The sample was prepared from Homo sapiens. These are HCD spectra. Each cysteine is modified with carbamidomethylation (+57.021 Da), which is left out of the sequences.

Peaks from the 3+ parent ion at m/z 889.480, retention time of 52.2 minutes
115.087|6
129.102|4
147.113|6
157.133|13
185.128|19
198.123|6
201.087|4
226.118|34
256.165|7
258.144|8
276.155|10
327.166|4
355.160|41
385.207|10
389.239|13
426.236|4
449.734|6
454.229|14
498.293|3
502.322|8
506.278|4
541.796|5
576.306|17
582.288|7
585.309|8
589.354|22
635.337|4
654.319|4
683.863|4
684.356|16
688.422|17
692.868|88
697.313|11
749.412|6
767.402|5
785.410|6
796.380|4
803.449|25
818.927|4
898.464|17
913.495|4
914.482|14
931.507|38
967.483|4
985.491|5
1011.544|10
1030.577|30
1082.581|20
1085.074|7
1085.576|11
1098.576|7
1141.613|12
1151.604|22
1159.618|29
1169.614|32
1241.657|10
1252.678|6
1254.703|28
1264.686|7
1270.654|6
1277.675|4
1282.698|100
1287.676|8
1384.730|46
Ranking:
1. (+42.01)-GDATVRQKIASLPQEVQDVSLLEK [95%]
Formula: C115H196N32O40
Share of listed intensity explained: 81%
Species: Homo sapiens
Measured neutral mass: 2665.418 Da
What each peak is: 129.102 is y1-18, 147.113 is y1, 157.133 is internal IA-28, 185.128 is internal IA, 198.123 is internal PQ-28, 226.118 is internal PQ, 258.144 is y2-18, 276.155 is y2, 355.160 is internal PQE, 389.239 is y3, 426.236 is internal SLPQ, 454.229 is internal PQEV, 502.322 is y4, 506.278 is b9^2, 541.796 is b10^2, 576.306 is b11-18^2, 582.288 is internal PQEVQ, 589.354 is y5, 635.337 is y11-18^2, 683.863 is y12-18^2, 684.356 is y12-17^2, 688.422 is y6, 692.868 is y12^2, 697.313 is internal PQEVQD, 749.412 is y13^2, 803.449 is y7, 818.927 is b15^2, 898.464 is b8, 913.495 is y8-18, 914.482 is y8-17, 931.507 is y8, 1030.577 is y9, 1141.613 is y10-18, 1151.604 is b11-18, 1159.618 is y10, 1169.614 is b11, 1264.686 is b12-18, 1270.654 is y11-17, 1282.698 is b12, 1287.676 is y11, 1384.730 is y12